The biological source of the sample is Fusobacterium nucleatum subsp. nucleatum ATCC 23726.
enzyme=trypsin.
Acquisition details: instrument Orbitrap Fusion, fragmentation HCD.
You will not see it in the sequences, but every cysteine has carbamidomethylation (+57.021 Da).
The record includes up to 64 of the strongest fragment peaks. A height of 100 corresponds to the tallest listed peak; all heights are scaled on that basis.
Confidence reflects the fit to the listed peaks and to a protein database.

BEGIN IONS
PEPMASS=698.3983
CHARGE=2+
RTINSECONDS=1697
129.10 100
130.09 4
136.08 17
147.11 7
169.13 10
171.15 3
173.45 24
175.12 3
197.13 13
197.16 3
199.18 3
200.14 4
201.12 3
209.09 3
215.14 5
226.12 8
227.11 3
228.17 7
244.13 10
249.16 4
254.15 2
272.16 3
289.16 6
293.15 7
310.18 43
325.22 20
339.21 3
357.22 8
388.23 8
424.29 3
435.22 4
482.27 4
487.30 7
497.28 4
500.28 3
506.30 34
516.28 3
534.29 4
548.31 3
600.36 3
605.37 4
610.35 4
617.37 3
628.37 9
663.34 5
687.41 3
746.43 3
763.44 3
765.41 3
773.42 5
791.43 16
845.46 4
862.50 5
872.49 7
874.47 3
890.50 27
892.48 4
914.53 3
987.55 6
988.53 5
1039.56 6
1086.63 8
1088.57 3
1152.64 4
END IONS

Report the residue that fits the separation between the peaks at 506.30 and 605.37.
The two peaks differ by 99.07; this matches valine (V), residue mass 99.07.

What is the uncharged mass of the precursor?
With 1.00728 as the proton mass, (m/z − 1.00728) × 2 = 1394.782 Da.

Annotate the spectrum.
[(310.18, "y2"), (506.30, "y4"), (605.37, "y5"), (1039.56, "y9"), (244.13, "b2"), (357.22, "b3"), (628.37, "b6"), (791.43, "b7"), (890.50, "b8"), (987.55, "b9"), (1086.63, "b10"), (293.15, "y2-NH3"), (226.12, "b2-H2O"), (227.11, "b2-NH3"), (339.21, "b3-H2O"), (497.28, "b5-H2O"), (610.35, "b6-H2O"), (773.42, "b7-H2O"), (872.49, "b8-H2O"), (763.44, "a7"), (862.50, "a8"), (169.13, "int(VP-CO)"), (197.13, "int(VP)"), (215.14, "int(TL)"), (228.17, "int(VK)"), (325.22, "int(PVK)"), (424.29, "int(VPVK)"), (435.22, "int(GTLY)"), (136.08, "immonium Y")]

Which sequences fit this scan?
KDIGTLYVPVKY
Reliability: 0.99

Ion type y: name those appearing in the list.
y2, y4, y5 and y9.

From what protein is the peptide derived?
Phosphoribosylamine--glycine ligase (purD, Q8REV7), residues 415 to 426.

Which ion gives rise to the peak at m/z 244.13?
The peak at m/z 244.13 comes from b2, that is, the first 2 residues (KD), charge 1+.